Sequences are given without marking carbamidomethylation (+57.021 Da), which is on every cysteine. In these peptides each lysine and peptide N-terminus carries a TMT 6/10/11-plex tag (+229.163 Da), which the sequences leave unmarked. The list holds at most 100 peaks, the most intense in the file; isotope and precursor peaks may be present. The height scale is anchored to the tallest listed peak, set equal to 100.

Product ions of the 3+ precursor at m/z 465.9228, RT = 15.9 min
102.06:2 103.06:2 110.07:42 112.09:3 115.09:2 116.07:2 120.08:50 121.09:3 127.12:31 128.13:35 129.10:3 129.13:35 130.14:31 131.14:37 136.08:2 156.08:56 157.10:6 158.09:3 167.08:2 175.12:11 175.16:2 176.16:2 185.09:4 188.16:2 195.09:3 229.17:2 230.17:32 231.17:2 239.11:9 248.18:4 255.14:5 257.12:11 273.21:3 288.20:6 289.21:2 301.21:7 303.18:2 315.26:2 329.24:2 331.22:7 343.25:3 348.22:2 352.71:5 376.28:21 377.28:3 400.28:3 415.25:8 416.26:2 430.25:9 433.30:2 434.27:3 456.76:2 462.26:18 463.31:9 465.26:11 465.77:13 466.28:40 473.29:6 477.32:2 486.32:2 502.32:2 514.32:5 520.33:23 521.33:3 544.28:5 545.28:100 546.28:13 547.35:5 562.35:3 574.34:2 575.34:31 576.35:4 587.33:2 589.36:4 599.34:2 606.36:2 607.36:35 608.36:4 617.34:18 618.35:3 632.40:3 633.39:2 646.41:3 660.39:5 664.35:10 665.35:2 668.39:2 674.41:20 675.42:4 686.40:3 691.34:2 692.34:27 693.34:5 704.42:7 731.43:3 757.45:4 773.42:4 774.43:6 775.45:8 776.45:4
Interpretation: AEDFPSGSK - 99%
Chemical formula: C56[13C]8H100N12[15N]2O20; Monoisotopic mass: 1394.7447 Da; Precursor error: +1.3 ppm; Intensity explained: 55%; Bonds covered: 8 of 8; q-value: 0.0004; Source protein: Fatty acid synthase (FASN, P12276); Protein's organism: Gallus gallus; Neutral mass: 1394.747 Da; Order not shown by the fragments: none
Identified fragments: 102.06 (E immonium), 120.08 (F immonium), 121.09 (F immonium isotope), 127.12 (reporter), 128.13 (reporter), 129.13 (reporter), 130.14 (reporter), 131.14 (reporter), 157.10 (internal-PS-CO), 167.08 (internal-PS-H2O), 185.09 (internal-PS), 230.17 (cleaved tag), 231.17 (cleaved tag isotope), 273.21 (a1), 301.21 (b1), 352.71 (y5 2+), 376.28 (y1), 377.28 (y1 isotope), 430.25 (b2), 463.31 (y2), 502.32 (y3-H2O), 520.33 (y3), 521.33 (y3 isotope), 545.28 (b3), 546.28 (b3 isotope), 607.36 (y4), 664.35 (a4), 686.40 (y5-H2O), 692.34 (b4), 693.34 (b4 isotope), 704.42 (y5)

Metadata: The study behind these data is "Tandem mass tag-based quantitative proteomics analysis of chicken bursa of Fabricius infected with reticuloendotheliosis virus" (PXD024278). Origin (species): Gallus gallus. Experimental condition: strain: specific-pathogen-free chicken; material: bursa of Fabricius; fraction: 5. The proteins had been digested by trypsin. Measured on Q Exactive Plus (HCD).